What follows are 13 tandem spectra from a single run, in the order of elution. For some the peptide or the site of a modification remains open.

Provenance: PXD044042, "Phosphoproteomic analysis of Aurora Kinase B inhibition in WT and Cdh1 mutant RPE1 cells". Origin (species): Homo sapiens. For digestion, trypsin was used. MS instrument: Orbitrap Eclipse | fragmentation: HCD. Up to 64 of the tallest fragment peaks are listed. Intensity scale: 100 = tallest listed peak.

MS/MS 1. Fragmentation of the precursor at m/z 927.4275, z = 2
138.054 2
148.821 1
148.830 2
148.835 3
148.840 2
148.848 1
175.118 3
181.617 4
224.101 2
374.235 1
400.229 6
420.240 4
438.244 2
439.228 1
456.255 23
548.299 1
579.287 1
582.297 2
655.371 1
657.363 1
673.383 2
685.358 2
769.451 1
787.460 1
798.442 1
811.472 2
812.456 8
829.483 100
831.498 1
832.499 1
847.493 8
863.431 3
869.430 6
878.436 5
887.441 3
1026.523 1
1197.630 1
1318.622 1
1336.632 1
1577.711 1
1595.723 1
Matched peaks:
m/z 175.118: y1+
m/z 400.229: y3+
m/z 420.240: b1+
m/z 548.299: b2+
m/z 657.363: a3+
m/z 685.358: b3+
m/z 798.442: b4+
m/z 878.436: precursor-H3PO4++
m/z 1026.523: b6+
m/z 1336.632: y12-H3PO4+
Candidate sequences: {"[+304.2071]-DQHLNNSSSS[+79.9663]PQR": "50%", "[+304.2071]-DQHLNNS[+79.9663]SSSPQR": "15%", "[+304.2071]-DQHLNNSS[+79.9663]SSPQR": "15%", "[+304.2071]-DQHLNNSSS[+79.9663]SPQR": "10%"}
Same sequence; the site is what is uncertain.
Protein: Pericentriolar material 1 protein (PCM1, Q15154)

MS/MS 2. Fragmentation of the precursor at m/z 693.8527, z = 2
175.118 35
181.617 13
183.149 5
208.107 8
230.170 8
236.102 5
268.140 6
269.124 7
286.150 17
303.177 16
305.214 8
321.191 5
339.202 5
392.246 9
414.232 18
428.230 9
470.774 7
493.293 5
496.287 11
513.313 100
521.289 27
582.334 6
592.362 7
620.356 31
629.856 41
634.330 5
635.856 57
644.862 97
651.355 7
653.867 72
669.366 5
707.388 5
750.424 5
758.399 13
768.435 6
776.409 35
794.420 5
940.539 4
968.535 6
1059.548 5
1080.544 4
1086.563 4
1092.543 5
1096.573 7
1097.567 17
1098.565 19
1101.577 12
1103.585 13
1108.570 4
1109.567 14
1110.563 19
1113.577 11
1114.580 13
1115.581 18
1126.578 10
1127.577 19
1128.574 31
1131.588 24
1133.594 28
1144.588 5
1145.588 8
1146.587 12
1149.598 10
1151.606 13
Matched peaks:
m/z 175.118: y1+
m/z 286.150: y2-NH3+
m/z 303.177: y2+
m/z 305.214: cleaved tag
m/z 339.202: int PIQ
m/z 392.246: b1+
m/z 493.293: a2+
m/z 496.287: y4-NH3+
m/z 513.313: y4+
m/z 521.289: b2+
m/z 582.334: y5-H3PO4+
m/z 592.362: a3+
m/z 620.356: b3+
m/z 644.862: precursor-H3PO4++
m/z 669.366: y6-H3PO4+
m/z 707.388: b4+
m/z 768.435: y7-H3PO4+
m/z 776.409: b5-H3PO4+
Candidate sequences: {"[+304.2071]-SEVSS[+79.9663]PIQR": "99%"}
Mods: a TMTpro tag on the N-terminus and phosphorylation on S5 | Precursor error: +2.3 ppm | Intensity explained: 40% | Backbone bonds with an ion: 7 of 8 | Protein: Pleckstrin homology domain-containing family A member 5 (PLEKHA5, Q9HAU0) | Residues whose order the peaks leave open: P6-I7

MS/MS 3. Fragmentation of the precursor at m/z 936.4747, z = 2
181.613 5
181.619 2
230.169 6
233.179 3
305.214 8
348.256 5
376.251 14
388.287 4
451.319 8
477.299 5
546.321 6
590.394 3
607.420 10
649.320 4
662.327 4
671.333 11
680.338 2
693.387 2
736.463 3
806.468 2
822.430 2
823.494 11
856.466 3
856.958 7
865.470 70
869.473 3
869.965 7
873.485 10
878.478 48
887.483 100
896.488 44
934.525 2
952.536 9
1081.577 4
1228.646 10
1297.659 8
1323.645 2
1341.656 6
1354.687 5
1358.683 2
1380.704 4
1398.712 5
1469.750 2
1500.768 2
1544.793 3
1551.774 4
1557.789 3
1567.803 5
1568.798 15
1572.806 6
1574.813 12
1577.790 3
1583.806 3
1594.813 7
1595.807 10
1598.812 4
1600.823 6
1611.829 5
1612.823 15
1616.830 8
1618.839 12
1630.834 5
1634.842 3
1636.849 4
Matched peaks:
m/z 305.214: cleaved tag
m/z 348.256: a1+
m/z 376.251: b1+
m/z 451.319: y1+
m/z 477.299: b2+
m/z 546.321: b3-H3PO4+
m/z 590.394: y2-NH3+
m/z 607.420: y2+
m/z 662.327: b9-H3PO4++
m/z 693.387: b4-H3PO4+
m/z 736.463: y3+
m/z 806.468: y4-NH3+
m/z 822.430: b5-H3PO4+
m/z 823.494: y4+
m/z 887.483: precursor-H3PO4++
m/z 934.525: y5-H2O+
m/z 952.536: y5+
m/z 1081.577: y6+
m/z 1228.646: y7+
m/z 1297.659: y8-H3PO4+
m/z 1323.645: b9-H3PO4+
m/z 1398.712: y9-H3PO4+
Candidate sequences: {"[+304.2071]-ATS[+79.9663]FEESERK[+304.2071]": "99%"}
Mods: a TMTpro tag on the N-terminus, phosphorylation on S3 and a TMTpro tag on K10 | Precursor error: +1.4 ppm | Intensity explained: 36% | Backbone bonds with an ion: 9 of 9 | Protein: Rho GTPase-activating protein 29 (ARHGAP29, Q52LW3) | Residues whose order the peaks leave open: none

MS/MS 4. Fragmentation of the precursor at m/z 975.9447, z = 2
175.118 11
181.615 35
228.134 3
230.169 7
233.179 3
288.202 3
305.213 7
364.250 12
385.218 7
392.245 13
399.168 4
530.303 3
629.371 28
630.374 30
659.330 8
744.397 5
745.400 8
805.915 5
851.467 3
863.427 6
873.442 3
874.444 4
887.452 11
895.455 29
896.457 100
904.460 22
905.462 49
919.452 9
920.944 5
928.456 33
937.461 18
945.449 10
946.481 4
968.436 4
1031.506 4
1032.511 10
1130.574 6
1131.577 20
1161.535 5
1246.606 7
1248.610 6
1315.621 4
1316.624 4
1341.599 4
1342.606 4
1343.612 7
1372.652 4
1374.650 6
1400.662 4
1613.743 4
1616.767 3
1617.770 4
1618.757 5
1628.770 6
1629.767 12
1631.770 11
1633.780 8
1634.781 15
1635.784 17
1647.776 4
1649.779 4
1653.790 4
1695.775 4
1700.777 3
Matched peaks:
m/z 175.118: y1+
m/z 288.202: y2+
m/z 305.213: cleaved tag
m/z 364.250: a1+
m/z 385.218: y3-NH3+
m/z 392.245: b1+
m/z 530.303: y4+
m/z 629.371: y5+
m/z 744.397: y6+
m/z 873.442: y7+
m/z 1031.506: y9+
m/z 1130.574: y10+
Candidate sequences: {"[+304.2071]-SM[+15.9949]S[+79.9663]DVSAEDVQNLR": "85%"}
Mods: a TMTpro tag on the N-terminus, oxidation on M2 and phosphorylation on S3 | Precursor error: +1.1 ppm | Intensity explained: 15% | Backbone bonds with an ion: 9 of 13 | Protein: LIM domain only protein 7 (LMO7, Q8WWI1) | Residues whose order the peaks leave open: M2-D4, S6-A7, Q11-N12

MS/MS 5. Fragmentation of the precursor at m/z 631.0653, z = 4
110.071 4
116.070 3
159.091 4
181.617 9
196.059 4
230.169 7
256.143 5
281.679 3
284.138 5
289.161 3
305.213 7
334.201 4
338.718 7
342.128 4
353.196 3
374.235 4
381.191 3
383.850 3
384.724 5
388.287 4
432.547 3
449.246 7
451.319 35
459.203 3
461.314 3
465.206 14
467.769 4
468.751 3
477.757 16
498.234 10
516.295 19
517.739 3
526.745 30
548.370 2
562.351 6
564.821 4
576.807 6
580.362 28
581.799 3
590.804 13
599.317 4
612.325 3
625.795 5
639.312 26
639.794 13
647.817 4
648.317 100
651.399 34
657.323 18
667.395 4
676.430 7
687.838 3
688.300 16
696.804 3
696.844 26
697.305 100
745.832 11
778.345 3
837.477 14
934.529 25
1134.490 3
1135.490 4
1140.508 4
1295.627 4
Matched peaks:
m/z 110.071: H immonium
m/z 159.091: W immonium
m/z 256.143: int PW-CO
m/z 281.679: y2-H2O++
m/z 284.138: int PW
m/z 305.213: cleaved tag
m/z 334.201: b3-H3PO4++
m/z 342.128: int PED
m/z 381.191: int PPW
m/z 383.850: b7+++
m/z 384.724: b4-H3PO4++
m/z 449.246: b5-H3PO4++
m/z 451.319: y1+
m/z 461.314: b1+
m/z 465.206: b9+++
m/z 467.769: y5++
m/z 477.757: b6-H3PO4++
m/z 498.234: b5++
m/z 516.295: y6++
m/z 517.739: b6-H2O++
m/z 526.745: b6++
m/z 562.351: y2-H2O+
m/z 564.821: y7++
m/z 580.362: y2+
m/z 590.804: b8-H3PO4++
m/z 639.794: b8++
m/z 648.317: b9-H3PO4++
m/z 651.399: y3+
m/z 667.395: b3-H3PO4+
m/z 688.300: b9-H2O++
m/z 696.844: b10-H3PO4++
m/z 697.305: b9++
m/z 745.832: b10++
m/z 837.477: y4+
m/z 934.529: y5+
m/z 1295.627: b9-H3PO4+
Candidate sequences: {"[+304.2071]-RHS[+79.9663]TEGPEDPPPWAEK[+304.2071]": "95%"}
Mods: a TMTpro tag on the N-terminus, phosphorylation on S3 and a TMTpro tag on K16 | Precursor error: +1.0 ppm | Intensity explained: 79% | Backbone bonds with an ion: 12 of 15 | Protein: Ankyrin repeat domain-containing protein 34A (ANKRD34A, Q69YU3) | Residues whose order the peaks leave open: H2-E5

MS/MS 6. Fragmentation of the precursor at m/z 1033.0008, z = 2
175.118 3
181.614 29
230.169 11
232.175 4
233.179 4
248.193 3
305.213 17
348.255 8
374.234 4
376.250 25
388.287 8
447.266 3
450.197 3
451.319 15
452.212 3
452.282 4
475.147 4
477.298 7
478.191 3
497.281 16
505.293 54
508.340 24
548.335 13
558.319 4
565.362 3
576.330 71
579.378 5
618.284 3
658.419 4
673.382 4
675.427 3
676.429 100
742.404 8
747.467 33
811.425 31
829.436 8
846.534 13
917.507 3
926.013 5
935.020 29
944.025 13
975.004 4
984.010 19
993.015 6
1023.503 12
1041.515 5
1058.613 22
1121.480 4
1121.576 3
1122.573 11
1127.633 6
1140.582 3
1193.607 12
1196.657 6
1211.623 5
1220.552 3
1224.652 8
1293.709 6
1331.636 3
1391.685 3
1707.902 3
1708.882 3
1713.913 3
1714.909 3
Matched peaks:
m/z 305.213: cleaved tag
m/z 348.255: a1+
m/z 376.250: b1+
m/z 451.319: y1+
m/z 477.298: a2+
m/z 505.293: b2+
m/z 508.340: y2+
m/z 548.335: a3+
m/z 558.319: b3-H2O+
m/z 576.330: b3+
m/z 579.378: y3+
m/z 658.419: y4-H2O+
m/z 673.382: b4+
m/z 676.429: y4+
m/z 742.404: b5-H3PO4+
m/z 747.467: y5+
m/z 846.534: y6+
m/z 984.010: precursor-H3PO4++
m/z 1058.613: y8+
m/z 1121.480: b8-H3PO4+
m/z 1127.633: y9-H3PO4+
m/z 1220.552: b9-H3PO4+
m/z 1391.685: y11-H3PO4+
Candidate sequences: {"[+304.2071]-AEAPS[+79.9663]S[+79.9663]PDVAPAGK[+304.2071]": "99%"}
Mods: a TMTpro tag on the N-terminus, phosphorylation on S5, phosphorylation on S6 and a TMTpro tag on K14 | Precursor error: +2.1 ppm | Intensity explained: 61% | Backbone bonds with an ion: 11 of 13 | Protein: PHD and RING finger domain-containing protein 1 (PHRF1, Q9P1Y6) | Residues whose order the peaks leave open: P7-D8

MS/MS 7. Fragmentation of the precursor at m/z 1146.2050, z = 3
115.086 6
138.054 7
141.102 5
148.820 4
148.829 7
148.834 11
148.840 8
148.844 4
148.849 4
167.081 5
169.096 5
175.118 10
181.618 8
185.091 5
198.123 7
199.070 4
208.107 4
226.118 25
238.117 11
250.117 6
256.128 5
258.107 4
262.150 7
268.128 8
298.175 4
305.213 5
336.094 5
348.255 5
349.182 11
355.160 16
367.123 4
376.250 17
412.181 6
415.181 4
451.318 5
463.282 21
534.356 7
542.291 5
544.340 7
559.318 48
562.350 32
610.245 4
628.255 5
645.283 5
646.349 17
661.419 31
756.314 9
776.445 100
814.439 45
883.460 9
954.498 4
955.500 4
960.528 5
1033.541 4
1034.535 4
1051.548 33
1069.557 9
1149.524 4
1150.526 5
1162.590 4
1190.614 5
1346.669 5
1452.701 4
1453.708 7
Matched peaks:
m/z 141.102: int PA-CO
m/z 167.081: int PS-H2O
m/z 169.096: int PA
m/z 175.118: y1+
m/z 185.091: int PS
m/z 198.123: int PQ-CO
m/z 226.118: int PQ
m/z 238.117: int SPA-H2O
m/z 256.128: int SPA
m/z 258.107: int QE
m/z 262.150: y2+
m/z 298.175: int SPL
m/z 305.213: cleaved tag
m/z 336.094: int PAS[+79.9663]
m/z 348.255: a1+
m/z 349.182: y3+
m/z 355.160: int PQE
m/z 376.250: b1+
m/z 412.181: int PQEG
m/z 415.181: int PSTE
m/z 463.282: b2+
m/z 534.356: a3+
m/z 542.291: y5-NH3+
m/z 544.340: b3-H2O+
m/z 559.318: y5+
m/z 562.350: b3+
m/z 628.255: int PQEGSE
m/z 646.349: y6+
m/z 661.419: b4+
m/z 776.445: b5+
m/z 814.439: y8+
m/z 883.460: y9-H3PO4+
m/z 954.498: y10-H3PO4+
m/z 955.500: y10-H3PO4+ M+1
m/z 960.528: b7+
m/z 1051.548: y11-H3PO4+
m/z 1149.524: y11+
m/z 1150.526: y11+ M+1
m/z 1190.614: b9+
m/z 1346.669: b11-H2O+
m/z 1452.701: y15-H3PO4+
Candidate sequences: {"[+304.2071]-ASVVDPSTESSPAPQEGSEQPAS[+79.9663]PASPLSSR": "99%"}
Mods: a TMTpro tag on the N-terminus and phosphorylation on S23 | Precursor error: -2.1 ppm | Intensity explained: 81% | Backbone bonds with an ion: 14 of 30 | Protein: TBC1 domain family member 9B (TBC1D9B, Q66K14) | Residues whose order the peaks leave open: P6-S7, T8-E9, S10-Q20, P21-S23, P24-A25, P27-L28

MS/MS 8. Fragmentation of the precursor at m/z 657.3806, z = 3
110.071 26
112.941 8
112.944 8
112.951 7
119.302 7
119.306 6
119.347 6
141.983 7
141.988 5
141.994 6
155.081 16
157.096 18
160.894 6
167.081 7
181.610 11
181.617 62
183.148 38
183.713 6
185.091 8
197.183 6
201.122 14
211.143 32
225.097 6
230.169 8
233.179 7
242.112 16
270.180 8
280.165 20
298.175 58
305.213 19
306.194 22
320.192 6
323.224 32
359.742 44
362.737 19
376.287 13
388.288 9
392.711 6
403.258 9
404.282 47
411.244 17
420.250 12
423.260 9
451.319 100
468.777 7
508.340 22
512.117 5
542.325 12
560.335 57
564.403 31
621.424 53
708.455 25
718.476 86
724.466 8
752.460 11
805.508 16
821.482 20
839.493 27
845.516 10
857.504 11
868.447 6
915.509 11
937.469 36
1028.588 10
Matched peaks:
m/z 155.081: int PG
m/z 157.096: int SP-CO
m/z 167.081: int SP-H2O
m/z 183.148: int PL-CO
m/z 185.091: int SP
m/z 201.122: int LS
m/z 211.143: int PL
m/z 242.112: int SPG
m/z 280.165: int PLS-H2O
m/z 298.175: int PLS
m/z 305.213: cleaved tag
m/z 359.742: y4++
m/z 376.287: a1+
m/z 403.258: y5++
m/z 404.282: b1+
m/z 451.319: y1+
m/z 560.335: b3-H3PO4+
m/z 564.403: y2+
m/z 621.424: y3+
m/z 718.476: y4+
m/z 805.508: y5+
m/z 857.504: b6-H3PO4+
m/z 868.447: b5+
m/z 937.469: b6-H2O+
Candidate sequences: {"[+304.2071]-VSS[+79.9663]PLSPLSPGIK[+304.2071]": "90%", "[+304.2071]-VS[+79.9663]SPLSPLSPGIK[+304.2071]": "5%"}
Same sequence; the site is what is uncertain.
Mods: a TMTpro tag on the N-terminus, phosphorylation on S3 and a TMTpro tag on K13 | Precursor error: +2.7 ppm | Intensity explained: 60% | Backbone bonds with an ion: 7 of 12 | Protein: CTTNBP2 N-terminal-like protein (CTTNBP2NL, Q9P2B4) | Residues whose order the peaks leave open: S2-L5, S6-L8

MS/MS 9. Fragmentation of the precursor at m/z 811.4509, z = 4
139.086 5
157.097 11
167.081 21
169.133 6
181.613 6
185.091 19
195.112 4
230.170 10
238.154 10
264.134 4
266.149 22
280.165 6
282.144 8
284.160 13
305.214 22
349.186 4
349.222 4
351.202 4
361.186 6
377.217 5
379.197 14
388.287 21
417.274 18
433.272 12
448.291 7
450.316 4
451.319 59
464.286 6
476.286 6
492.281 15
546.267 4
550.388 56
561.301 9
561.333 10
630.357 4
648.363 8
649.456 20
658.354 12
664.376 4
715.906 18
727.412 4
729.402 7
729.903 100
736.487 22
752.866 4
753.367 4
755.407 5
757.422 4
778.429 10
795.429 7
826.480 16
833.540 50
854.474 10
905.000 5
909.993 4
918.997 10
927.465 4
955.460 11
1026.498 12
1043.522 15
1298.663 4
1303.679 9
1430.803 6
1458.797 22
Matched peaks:
m/z 157.097: int PS-CO
m/z 167.081: int PS-H2O
m/z 185.091: int PS
m/z 195.112: int PP
m/z 264.134: int PPS-H2O
m/z 266.149: int VPS-H2O
m/z 282.144: int PPS
m/z 284.160: int VPS
m/z 305.214: cleaved tag
m/z 379.197: int PPPS
m/z 417.274: y5++
m/z 433.272: b1+
m/z 451.319: y1+
m/z 492.281: int PPSPL
m/z 550.388: y2+
m/z 561.333: b2+
m/z 630.357: b3-H2O+
m/z 648.363: b3+
m/z 649.456: y3+
m/z 664.376: int C[+57.0215]AK[+304.2071]
m/z 729.903: b7++
m/z 736.487: y4+
m/z 778.429: b8++
m/z 795.429: b4+
m/z 833.540: y5+
m/z 909.993: b11-H2O++
m/z 918.997: b11++
m/z 927.465: a5+
m/z 955.460: b5+
m/z 1026.498: b6+
m/z 1430.803: a7+
m/z 1458.797: b7+
Candidate sequences: {"[+304.2071]-QQSFC[+57.0215]AK[+304.2071]PPPSPLS[+79.9663]PVPSVVK[+304.2071]": "70%", "[+304.2071]-QQSFC[+57.0215]AK[+304.2071]PPPS[+79.9663]PLSPVPSVVK[+304.2071]": "25%"}
Same sequence; the site is what is uncertain.
Protein: Ras-associated and pleckstrin homology domains-containing protein 1 (RAPH1, Q70E73)

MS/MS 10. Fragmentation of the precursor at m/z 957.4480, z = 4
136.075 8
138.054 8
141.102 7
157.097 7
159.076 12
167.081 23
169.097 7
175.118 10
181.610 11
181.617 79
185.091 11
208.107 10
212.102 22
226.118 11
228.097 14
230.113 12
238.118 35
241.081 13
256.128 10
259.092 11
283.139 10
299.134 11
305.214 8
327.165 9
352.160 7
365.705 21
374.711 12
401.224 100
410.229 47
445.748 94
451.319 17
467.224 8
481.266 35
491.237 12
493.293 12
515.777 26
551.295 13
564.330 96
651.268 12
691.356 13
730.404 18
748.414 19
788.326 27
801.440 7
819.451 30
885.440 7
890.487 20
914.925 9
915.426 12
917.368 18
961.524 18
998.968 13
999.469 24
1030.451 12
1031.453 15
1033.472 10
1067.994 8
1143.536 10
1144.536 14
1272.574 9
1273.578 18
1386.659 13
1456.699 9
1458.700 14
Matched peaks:
m/z 175.118: y1+
m/z 212.102: int SAA-H2O
m/z 226.118: int PAG
m/z 230.113: int SAA
m/z 238.118: int APS-H2O
m/z 256.128: int APS
m/z 283.139: int PAGG
m/z 305.214: cleaved tag
m/z 327.165: int APSA
m/z 491.237: y4+
m/z 493.293: b2+
m/z 564.330: b3+
m/z 651.268: y5+
m/z 730.404: b5-H2O+
m/z 748.414: b5+
m/z 788.326: y6+
m/z 801.440: b6-H2O+
m/z 819.451: b6+
m/z 890.487: b7+
m/z 917.368: y7+
m/z 961.524: b8+
m/z 1030.451: y8+
m/z 1031.453: y8+ M+1
m/z 1033.472: y20-NH3++
m/z 1143.536: y9+
m/z 1144.536: y9+ M+1
m/z 1272.574: y10+
m/z 1456.699: y12+
Candidate sequences: {"[+304.2071]-STAPSAAAS[+79.9663]ASASAAASSPAGGGAEALELLEHC[+57.0215]GVC[+57.0215]R": "60%", "[+304.2071]-STAPSAAASASASAAASS[+79.9663]PAGGGAEALELLEHC[+57.0215]GVC[+57.0215]R": "15%", "[+304.2071]-STAPSAAASAS[+79.9663]ASAAASSPAGGGAEALELLEHC[+57.0215]GVC[+57.0215]R": "5%"}
Same sequence; the site is what is uncertain.

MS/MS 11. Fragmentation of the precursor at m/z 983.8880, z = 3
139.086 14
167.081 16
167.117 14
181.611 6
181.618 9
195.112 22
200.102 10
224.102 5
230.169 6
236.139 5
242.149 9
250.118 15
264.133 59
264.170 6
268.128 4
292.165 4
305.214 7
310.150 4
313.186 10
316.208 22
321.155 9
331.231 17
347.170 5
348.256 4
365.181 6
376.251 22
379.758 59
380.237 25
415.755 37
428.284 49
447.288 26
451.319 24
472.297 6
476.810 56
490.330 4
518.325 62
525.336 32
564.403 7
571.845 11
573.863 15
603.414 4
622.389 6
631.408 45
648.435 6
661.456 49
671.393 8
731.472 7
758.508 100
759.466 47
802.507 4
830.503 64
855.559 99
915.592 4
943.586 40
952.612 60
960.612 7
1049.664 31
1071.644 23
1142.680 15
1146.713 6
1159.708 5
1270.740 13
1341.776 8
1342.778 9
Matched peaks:
m/z 167.117: int PP-CO
m/z 195.112: int PP
m/z 200.102: int QA
m/z 242.149: int LQ
m/z 292.165: int PPP
m/z 305.214: cleaved tag
m/z 313.186: int ALQ
m/z 331.231: y3++
m/z 348.256: a1+
m/z 376.251: b1+
m/z 379.758: y4++
m/z 428.284: y5++
m/z 447.288: b2+
m/z 451.319: y1+
m/z 476.810: y6++
m/z 490.330: a3+
m/z 518.325: b3+
m/z 525.336: y7++
m/z 564.403: y2+
m/z 573.863: y8++
m/z 603.414: a4+
m/z 622.389: y9++
m/z 631.408: b4+
m/z 661.456: y3+
m/z 731.472: a5+
m/z 758.508: y4+
m/z 759.466: b5+
m/z 802.507: a6+
m/z 830.503: b6+
m/z 855.559: y5+
m/z 915.592: a7+
m/z 943.586: b7+
m/z 952.612: y6+
m/z 1049.664: y7+
m/z 1071.644: b8+
m/z 1142.680: b9+
m/z 1146.713: y8+
m/z 1270.740: b10+
m/z 1341.776: b11+
m/z 1342.778: b11+ M+1
Candidate sequences: {"[+304.2071]-AAALQALQAQAPTS[+79.9663]PPPPPPPLK[+304.2071]": "80%", "[+304.2071]-AAALQALQAQAPT[+79.9663]SPPPPPPPLK[+304.2071]": "15%"}
Same sequence; the site is what is uncertain.
Protein: Zinc finger protein 579 (ZNF579, Q8NAF0)

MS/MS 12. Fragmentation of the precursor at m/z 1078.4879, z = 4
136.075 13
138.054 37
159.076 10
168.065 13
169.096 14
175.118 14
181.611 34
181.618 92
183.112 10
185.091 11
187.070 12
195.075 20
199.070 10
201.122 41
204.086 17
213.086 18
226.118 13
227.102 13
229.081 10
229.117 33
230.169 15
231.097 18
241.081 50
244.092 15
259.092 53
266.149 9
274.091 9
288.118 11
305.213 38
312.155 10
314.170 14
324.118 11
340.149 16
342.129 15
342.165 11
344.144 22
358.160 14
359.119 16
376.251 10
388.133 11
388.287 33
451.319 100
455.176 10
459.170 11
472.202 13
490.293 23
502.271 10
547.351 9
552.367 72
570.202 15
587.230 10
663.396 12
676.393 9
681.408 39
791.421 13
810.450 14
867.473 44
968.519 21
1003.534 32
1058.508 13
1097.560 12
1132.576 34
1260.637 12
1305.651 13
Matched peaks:
m/z 229.081: b2+
m/z 288.118: int ETG
m/z 305.213: cleaved tag
m/z 314.170: a3+
m/z 340.149: int ELD-H2O
m/z 342.165: b3+
m/z 344.144: int DID
m/z 358.160: int ELD
m/z 359.119: int DQD
m/z 388.133: int EEE
m/z 451.319: y1+
m/z 459.170: int DLDD
m/z 472.202: int LDQD
m/z 502.271: b6++
m/z 552.367: y2+
m/z 663.396: y3-H2O+
m/z 676.393: int NK[+304.2071]E
m/z 681.408: y3+
m/z 791.421: int DNK[+304.2071]E
m/z 810.450: y4+
m/z 867.473: y5+
m/z 968.519: y6+
m/z 1003.534: b6+
m/z 1097.560: y7+
m/z 1132.576: b7+
m/z 1260.637: b8+
Candidate sequences: {"[+42.0106]-ADIDNK[+304.2071]EQS[+79.9663]ELDQDLDDVEEVEEEETGEETK[+304.2071]": "90%"}
Mods: acetylation on the N-terminus, a TMTpro tag on K6, phosphorylation on S9 and a TMTpro tag on K31 | Precursor error: +1.9 ppm | Intensity explained: 44% | Backbone bonds with an ion: 12 of 30 | Protein: Nucleosome assembly protein 1-like 1 (NAP1L1, P55209) | Residues whose order the peaks leave open: A1-D2, D4-K6, S9-E24

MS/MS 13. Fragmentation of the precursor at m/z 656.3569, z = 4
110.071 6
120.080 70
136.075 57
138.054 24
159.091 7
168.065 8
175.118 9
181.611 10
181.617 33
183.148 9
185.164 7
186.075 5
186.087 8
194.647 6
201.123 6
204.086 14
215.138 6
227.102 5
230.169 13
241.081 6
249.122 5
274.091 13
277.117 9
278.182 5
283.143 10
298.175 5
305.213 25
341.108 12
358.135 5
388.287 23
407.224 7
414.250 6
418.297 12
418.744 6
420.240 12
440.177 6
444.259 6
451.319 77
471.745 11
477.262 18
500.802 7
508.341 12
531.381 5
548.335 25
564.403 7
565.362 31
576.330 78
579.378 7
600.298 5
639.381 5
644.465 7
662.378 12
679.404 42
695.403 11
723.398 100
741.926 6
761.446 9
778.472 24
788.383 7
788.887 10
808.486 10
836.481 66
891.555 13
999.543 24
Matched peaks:
m/z 120.080: F immonium
m/z 136.075: Y immonium
m/z 186.087: int NA
m/z 249.122: int FE-CO
m/z 277.117: int FE
m/z 305.213: cleaved tag
m/z 358.135: int DNAG
m/z 420.240: b1+
m/z 440.177: int YFE
m/z 451.319: y1+
m/z 477.262: b2+
m/z 548.335: a3+
m/z 565.362: y2+
m/z 576.330: b3+
m/z 662.378: y3-NH3+
m/z 679.404: y3+
m/z 695.403: a4+
m/z 723.398: b4+
m/z 761.446: y4-NH3+
m/z 778.472: y4+
m/z 808.486: a5+
m/z 836.481: b5+
m/z 891.555: y5+
m/z 999.543: b6+
Candidate sequences: {"[+304.2071]-DGVFLYFEDNAGVIVNNK[+304.2071]": "99%"}
Mods: a TMTpro tag on the N-terminus and a TMTpro tag on K18 | Precursor error: -0.1 ppm | Intensity explained: 67% | Backbone bonds with an ion: 11 of 17 | Protein: Large ribosomal subunit protein uL14 (RPL23, P62829) | Residues whose order the peaks leave open: F7-V13